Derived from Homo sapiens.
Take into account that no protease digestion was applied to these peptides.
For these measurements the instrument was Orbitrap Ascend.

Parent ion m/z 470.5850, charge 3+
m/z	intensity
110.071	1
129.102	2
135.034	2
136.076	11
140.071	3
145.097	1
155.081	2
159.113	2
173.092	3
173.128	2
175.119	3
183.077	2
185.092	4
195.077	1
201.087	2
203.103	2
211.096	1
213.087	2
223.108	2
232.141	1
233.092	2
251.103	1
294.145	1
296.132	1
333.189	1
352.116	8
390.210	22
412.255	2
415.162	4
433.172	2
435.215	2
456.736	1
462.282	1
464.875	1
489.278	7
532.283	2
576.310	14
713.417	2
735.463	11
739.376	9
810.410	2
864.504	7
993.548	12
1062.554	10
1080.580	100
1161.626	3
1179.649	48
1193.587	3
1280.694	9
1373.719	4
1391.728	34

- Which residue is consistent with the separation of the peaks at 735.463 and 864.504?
  The gap is 129.041, which matches glutamate (E), residue mass 129.043.

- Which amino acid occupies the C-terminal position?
  Arginine, i.e. R.

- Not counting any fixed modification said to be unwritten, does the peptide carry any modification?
  No, there is none to report.

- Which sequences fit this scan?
  ETVSEEKRIYR
Certainty: near certain
Also possible: none close

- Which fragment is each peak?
  y8 1080.58, y9 1179.65, y7 993.55, y5 735.46, imm Y 136.08, y10 1280.69, y6 864.50, y1 175.12, y8-NH3²⁺ 532.28, a2 203.10, b2-H2O 213.09
Probably co-isolated: EAYSVGTGR (2+, m/z 470.23): b2 201.09, y2 232.14, y3 333.19, y4 390.21, y5 489.28, y6 576.31, y7 739.38, y8 810.41